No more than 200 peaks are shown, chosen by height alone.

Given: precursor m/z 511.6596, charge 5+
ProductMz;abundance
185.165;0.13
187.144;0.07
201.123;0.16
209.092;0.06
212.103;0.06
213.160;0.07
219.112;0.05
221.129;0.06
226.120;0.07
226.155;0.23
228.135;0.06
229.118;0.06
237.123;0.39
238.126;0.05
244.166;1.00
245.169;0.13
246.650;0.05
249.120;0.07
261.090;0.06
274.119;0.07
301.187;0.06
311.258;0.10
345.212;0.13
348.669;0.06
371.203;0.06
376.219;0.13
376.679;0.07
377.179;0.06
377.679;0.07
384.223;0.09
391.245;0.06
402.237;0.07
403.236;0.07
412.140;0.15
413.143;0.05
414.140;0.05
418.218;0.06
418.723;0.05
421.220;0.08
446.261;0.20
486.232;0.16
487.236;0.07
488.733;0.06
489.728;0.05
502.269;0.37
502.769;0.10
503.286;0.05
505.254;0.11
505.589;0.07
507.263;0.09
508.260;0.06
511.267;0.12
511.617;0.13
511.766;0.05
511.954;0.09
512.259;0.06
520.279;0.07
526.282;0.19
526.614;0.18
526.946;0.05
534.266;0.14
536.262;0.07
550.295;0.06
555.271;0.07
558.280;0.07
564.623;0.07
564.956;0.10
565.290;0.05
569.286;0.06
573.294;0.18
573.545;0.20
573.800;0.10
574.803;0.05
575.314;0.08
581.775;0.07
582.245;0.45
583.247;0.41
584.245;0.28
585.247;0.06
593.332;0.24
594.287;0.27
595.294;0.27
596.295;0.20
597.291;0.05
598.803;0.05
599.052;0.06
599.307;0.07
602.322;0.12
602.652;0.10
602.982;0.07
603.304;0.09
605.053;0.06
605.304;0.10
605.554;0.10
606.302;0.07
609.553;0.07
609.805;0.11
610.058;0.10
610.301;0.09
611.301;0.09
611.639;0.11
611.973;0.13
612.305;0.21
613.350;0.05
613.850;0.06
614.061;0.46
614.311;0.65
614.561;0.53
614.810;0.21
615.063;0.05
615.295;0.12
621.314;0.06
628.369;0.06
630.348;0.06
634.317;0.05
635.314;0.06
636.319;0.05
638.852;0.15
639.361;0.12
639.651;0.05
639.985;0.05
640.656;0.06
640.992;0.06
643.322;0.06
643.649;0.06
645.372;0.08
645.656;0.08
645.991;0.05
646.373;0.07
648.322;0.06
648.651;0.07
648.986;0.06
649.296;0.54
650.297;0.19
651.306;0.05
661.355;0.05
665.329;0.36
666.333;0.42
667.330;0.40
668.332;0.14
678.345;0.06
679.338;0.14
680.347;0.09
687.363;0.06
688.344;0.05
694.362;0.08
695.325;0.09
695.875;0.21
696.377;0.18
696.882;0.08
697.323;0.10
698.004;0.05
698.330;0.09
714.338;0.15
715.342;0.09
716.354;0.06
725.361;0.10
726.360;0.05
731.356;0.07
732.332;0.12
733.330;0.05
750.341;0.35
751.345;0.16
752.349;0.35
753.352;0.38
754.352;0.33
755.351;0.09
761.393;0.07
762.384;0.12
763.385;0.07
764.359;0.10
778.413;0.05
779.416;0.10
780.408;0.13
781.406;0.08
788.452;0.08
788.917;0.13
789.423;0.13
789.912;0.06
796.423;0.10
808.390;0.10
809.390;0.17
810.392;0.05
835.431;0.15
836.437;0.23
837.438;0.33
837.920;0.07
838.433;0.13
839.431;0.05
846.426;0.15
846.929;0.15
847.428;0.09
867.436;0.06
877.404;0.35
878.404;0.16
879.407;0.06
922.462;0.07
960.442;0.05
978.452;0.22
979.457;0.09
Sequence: TYRVDDIDWNKRPNSTFTTPK
Chance of being right: 99%
Next best: none
Modified residues: none | Monoisotopic mass: 2553.2612 Da | Precursor error: +0.2 ppm | Matched intensity: 29% | Bond coverage: 12 of 20 | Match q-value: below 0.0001 | Neutral mass: 2553.262 Da
Peak annotations:
244.166 → y2
345.212 → y3
446.261 → y4
593.332 → y5
638.852 → y11^2
695.875 → y12^2
788.917 → y13^2
526.282 → y13^3
846.426 → y14^2
564.623 → y14^3
602.322 → y15^3
640.656 → y16^3
421.220 → b3
520.279 → b4
635.314 → b5
750.341 → b6
978.452 → b8
489.728 → b8^2
226.155 → y2-H2O
575.314 → y5-H2O
630.348 → y11-NH3^2
687.363 → y12-NH3^2
780.408 → y13-NH3^2
837.920 → y14-NH3^2
502.269 → b4-H2O
732.332 → b6-H2O
960.442 → b8-H2O
695.325 → b11-NH3^2
237.123 → a2
371.203 → int(RVD)
486.232 → int(RVDD)
534.266 → int(YRVD)
238.126 → a2 isotope
245.169 → y2 isotope
487.236 → int(RVDD) isotope
526.614 → y13^3 isotope
526.946 → y13^3 2nd isotope
564.956 → y14^3 isotope
565.290 → y14^3 2nd isotope
602.652 → y15^3 isotope
602.982 → y15^3 2nd isotope
636.319 → b5 isotope
640.992 → y16^3 isotope
696.377 → y12^2 isotope
696.882 → y12^2 2nd isotope
733.330 → b6-H2O isotope
751.345 → b6 isotope
789.423 → y13^2 isotope
846.929 → y14^2 isotope
847.428 → y14^2 2nd isotope
979.457 → b8 isotope

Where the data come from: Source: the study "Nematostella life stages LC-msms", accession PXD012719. The sample comes from Nematostella vectensis. The peptides result from digestion with trypsin. Note that the data were acquired on Q Exactive with HCD fragmentation.